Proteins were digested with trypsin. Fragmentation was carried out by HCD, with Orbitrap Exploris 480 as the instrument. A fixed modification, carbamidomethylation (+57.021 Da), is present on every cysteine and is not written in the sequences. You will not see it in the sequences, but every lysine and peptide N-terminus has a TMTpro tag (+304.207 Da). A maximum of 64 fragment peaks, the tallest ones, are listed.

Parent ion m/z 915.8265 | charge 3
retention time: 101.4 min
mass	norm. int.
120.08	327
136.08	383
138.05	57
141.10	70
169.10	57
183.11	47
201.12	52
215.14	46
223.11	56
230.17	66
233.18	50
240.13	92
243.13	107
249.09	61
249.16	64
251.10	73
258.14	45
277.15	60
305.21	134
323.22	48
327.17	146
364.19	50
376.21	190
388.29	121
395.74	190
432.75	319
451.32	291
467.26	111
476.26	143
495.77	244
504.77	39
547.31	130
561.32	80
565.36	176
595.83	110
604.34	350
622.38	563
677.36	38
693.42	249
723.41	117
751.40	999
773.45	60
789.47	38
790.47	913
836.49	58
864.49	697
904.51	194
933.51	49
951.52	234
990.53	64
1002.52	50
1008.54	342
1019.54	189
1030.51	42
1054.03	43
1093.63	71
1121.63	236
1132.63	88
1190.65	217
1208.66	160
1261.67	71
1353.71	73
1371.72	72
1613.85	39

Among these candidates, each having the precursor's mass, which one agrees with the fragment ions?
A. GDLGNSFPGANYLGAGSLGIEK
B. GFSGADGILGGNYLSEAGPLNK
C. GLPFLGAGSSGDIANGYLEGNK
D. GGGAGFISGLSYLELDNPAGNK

Answer D: GGGAGFISGLSYLELDNPAGNK.

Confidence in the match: very strong, 99%
Peak annotations: y1+ 451.32; y2+ 565.36; y3+ 622.38; y4+ 693.42; y5+ 790.47; y5++ 395.74; y6+ 904.51; y7+ 1019.54; y8+ 1132.63; y9+ 1261.67; b4+ 547.31; b5+ 604.34; b6+ 751.40; b7+ 864.49; b8+ 951.52; b9+ 1008.54; b10+ 1121.63; b11+ 1208.66; b12+ 1371.72; b14+ 1613.85; y5-NH3+ 773.45; y7-NH3+ 1002.52; b8-H2O+ 933.51; b9-H2O+ 990.53; b11-H2O+ 1190.65; b12-H2O+ 1353.71; a6+ 723.41; a7+ 836.49; a10+ 1093.63; int(PA-CO) 141.10; int(PA) 169.10; int(IS-H2O) 183.11; int(IS) 201.12; int(LE-CO) 215.14; int(SY-CO) 223.11; int(ISG-H2O) 240.13; int(LE) 243.13; int(YL-CO) 249.16; int(SY) 251.10; int(ISG) 258.14; int(YL) 277.15; int(LSY) 364.19; Imm-F 120.08; Imm-Y 136.08; tag ion 305.21